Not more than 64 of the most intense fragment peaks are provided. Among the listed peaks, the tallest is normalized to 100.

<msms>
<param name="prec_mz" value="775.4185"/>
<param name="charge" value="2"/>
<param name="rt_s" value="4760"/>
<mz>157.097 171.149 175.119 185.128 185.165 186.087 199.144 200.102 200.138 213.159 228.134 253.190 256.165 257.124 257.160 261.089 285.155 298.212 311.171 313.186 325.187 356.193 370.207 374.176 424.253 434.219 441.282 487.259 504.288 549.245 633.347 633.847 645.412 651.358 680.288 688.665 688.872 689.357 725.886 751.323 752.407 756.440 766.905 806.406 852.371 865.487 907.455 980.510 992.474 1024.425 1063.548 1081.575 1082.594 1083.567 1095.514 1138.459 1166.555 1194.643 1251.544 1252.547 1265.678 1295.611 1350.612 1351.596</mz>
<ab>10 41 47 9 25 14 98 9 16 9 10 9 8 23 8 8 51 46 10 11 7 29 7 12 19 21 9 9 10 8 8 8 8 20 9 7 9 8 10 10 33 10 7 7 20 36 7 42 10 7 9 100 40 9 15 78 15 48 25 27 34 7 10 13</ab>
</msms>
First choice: VGQALTDLTFSNKR - near certain, 99%
Mods: none
Molecular formula: C67H112N20O22
Precursor mass error: -2.3 ppm
Share of listed intensity explained: 44%
Backbone bonds with an ion: 11 of 13
Source protein: Large ribosomal subunit protein uL22 (rplV, Q5LW57)
Residues: 41-54
Taxon: Ruegeria pomeroyi
Precursor neutral mass: 1548.822 Da
Stretches of unproven order: S11-K13
Assignments:
b2	157.097
y1	175.119
int. GQA	257.124
a3	257.160
b3	285.155
int. QAL	313.186
b4	356.193
int. GQAL	370.207
y4-17	487.259
y4	504.288
y11^2	633.347
y11^2 M+1	633.847
y5	651.358
y12-17^2	688.872
y13^2	725.886
y6	752.407
prec-17^2	766.905
y7	865.487
y8	980.510
y9-18	1063.548
y9	1081.575
y10	1194.643
y11	1265.678
Probably co-isolated: VVVIGGGDTAMDC(+57.02)VR, 2+, precursor 774.88. Ions: b2 199.144, b3 298.212, y3 434.219, y4 549.245, y5 680.288, y6 751.323, y7 852.371, y11 1138.459, y12 1251.544, y13 1350.612

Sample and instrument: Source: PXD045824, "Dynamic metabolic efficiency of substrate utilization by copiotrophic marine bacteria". Species listed for the study: Alteromonas macleodii and Ruegeria pomeroyi DSS-3. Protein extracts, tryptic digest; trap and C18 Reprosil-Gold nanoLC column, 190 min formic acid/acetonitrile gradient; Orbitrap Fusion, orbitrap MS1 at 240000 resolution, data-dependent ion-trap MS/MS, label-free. Experimental condition: strain: DSS-3; material: cells; medium: acetate. The protein sample was treated with trypsin for digestion. Spectrometer: Orbitrap Fusion.